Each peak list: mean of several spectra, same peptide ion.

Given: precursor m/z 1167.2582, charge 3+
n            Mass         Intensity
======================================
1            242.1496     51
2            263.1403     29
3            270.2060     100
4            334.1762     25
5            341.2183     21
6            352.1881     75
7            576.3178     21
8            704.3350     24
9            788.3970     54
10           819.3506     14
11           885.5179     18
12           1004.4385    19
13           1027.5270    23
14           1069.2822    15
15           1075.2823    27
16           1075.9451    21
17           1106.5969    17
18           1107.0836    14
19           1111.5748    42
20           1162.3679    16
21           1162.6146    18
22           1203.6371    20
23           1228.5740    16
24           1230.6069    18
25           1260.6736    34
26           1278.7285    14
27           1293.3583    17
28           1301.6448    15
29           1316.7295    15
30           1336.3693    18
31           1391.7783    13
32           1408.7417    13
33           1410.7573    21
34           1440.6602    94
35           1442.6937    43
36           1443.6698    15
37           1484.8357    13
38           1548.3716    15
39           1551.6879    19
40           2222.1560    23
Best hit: TFN[+0.9840]C[+57.0215]GVGMIIALPAPEVDKALALLNAN[+0.9840]GENAWK
Confidence in the match: fairly confident, 90%
PTMs: deamidation on N3, carbamidomethylation on C4 and deamidation on N27 | Share of listed intensity explained: 24% | Bond coverage: 10 of 32 | From protein: Phosphoribosylformylglycinamidine cyclo-ligase (purM, P08178) | Residues: 297-329 | Taxon: Escherichia coli
Peak annotations:
| m/z | ion |
|---|---|
| 341.22 | int LLN |
| 704.34 | y6 |
| 819.35 | y7 |
| 1004.44 | y9 |
| 1027.53 | y19++ |
| 1111.57 | y21++ |
| 1203.64 | y23++ |
| 1230.61 | y11 |
| 1301.64 | y12 |
| 1316.73 | y25++ |
| 1410.76 | y27++ |
| 2222.16 | y21 |

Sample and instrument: Organism of origin: Escherichia coli. Fragmentation method: HCD.